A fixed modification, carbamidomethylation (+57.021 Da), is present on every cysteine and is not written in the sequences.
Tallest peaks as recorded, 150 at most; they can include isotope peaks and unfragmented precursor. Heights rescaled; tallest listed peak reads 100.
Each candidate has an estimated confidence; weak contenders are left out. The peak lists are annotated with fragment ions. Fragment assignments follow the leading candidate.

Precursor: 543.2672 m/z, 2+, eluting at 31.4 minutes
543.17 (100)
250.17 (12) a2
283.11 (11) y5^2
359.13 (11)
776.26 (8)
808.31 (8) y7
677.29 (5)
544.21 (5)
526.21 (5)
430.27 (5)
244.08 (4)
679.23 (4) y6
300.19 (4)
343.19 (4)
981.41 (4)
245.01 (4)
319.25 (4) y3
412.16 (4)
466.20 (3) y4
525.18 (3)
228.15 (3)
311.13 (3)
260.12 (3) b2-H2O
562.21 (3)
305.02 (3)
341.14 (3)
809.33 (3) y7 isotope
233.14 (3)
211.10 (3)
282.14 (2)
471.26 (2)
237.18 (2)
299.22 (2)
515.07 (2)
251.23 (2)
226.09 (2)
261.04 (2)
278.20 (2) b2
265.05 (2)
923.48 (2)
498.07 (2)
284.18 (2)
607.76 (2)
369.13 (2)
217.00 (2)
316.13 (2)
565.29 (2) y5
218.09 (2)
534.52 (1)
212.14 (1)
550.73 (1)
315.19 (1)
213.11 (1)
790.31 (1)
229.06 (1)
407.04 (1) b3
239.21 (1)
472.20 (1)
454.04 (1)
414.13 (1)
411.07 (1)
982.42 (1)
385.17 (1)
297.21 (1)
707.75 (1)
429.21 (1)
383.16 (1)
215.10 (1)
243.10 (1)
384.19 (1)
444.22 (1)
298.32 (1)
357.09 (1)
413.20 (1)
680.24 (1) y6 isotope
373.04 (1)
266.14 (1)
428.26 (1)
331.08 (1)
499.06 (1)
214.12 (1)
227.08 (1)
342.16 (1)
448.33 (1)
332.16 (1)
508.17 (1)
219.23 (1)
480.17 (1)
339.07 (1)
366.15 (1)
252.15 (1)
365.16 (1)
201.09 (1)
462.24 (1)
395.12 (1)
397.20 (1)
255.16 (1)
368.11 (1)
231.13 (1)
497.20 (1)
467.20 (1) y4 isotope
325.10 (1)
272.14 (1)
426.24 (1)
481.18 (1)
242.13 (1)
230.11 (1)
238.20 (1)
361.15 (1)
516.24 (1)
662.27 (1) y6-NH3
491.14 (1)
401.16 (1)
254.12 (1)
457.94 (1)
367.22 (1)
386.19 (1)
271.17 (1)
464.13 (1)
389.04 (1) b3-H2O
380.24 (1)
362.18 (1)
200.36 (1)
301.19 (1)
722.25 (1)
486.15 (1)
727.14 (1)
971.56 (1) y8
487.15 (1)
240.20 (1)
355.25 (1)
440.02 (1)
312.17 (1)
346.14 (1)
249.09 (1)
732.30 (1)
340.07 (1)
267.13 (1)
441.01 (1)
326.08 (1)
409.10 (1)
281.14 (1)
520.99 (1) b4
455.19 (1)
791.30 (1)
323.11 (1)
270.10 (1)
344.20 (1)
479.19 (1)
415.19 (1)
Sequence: NYENVFTAK - 0.99
Precursor mass error: +0.8 ppm
Share of listed intensity explained: 16%
Bonds covered: 6 of 8
Source protein: Cytochrome P450 (cypA, O08469)
Position in protein: 71-79
Protein's organism: Bacillus subtilis
Neutral mass: 1084.520 Da

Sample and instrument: The sample was prepared from Bacillus subtilis subsp. subtilis NCIB 3610 = ATCC 6051 = DSM 10. Conditions of this sample: strain: NCIB 3610; material: pellicle biofilm cells; time: 32 h. Proteins were cut into peptides with trypsin. Fragmentation used: HCD. Fragment m/z values are accurate only to about 0.5.